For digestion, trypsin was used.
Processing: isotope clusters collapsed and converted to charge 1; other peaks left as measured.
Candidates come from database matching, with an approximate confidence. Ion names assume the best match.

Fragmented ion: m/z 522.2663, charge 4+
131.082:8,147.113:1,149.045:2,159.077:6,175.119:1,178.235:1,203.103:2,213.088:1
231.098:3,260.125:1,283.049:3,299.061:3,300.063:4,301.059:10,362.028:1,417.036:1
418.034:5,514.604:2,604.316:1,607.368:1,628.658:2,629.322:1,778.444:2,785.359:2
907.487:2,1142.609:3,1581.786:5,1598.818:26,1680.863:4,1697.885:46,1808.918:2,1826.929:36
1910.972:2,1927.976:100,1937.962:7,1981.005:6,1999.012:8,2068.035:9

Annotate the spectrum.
[(1927.976, "y17"), (1697.885, "y15"), (1826.929, "y16"), (1598.818, "y14"), (131.082, "a2"), (1999.012, "y18"), (159.077, "b2"), (1981.005, "y18-18"), (1581.786, "y14-17"), (1680.863, "y15-17"), (1142.609, "y9"), (231.098, "int TE"), (1808.918, "y16-18"), (514.604, "y13^3"), (203.103, "int TE-28"), (629.322, "y10^2"), (607.368, "y5-17"), (175.119, "y1"), (213.088, "int TE-18"), (260.125, "b3")]

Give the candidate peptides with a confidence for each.
SATEVGGARDEQNFPRPVR
How sure: firm
Alternative assignments: none

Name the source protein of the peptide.
ATP synthase subunit b (LOC113502221, A0A7E5WGH6, Trichoplusia ni), residues 23 to 41.

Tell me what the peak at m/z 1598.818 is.
m/z 1598.818 is identified as y14, representing the last 14 residues (GGARDEQNFPRPVR), charge 1+.

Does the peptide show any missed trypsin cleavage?
Missed cleavage count: 1; located after R9.

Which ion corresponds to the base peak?
m/z 1927.976 is y17: the last 17 residues (TEVGGARDEQNFPRPVR), charge 1+.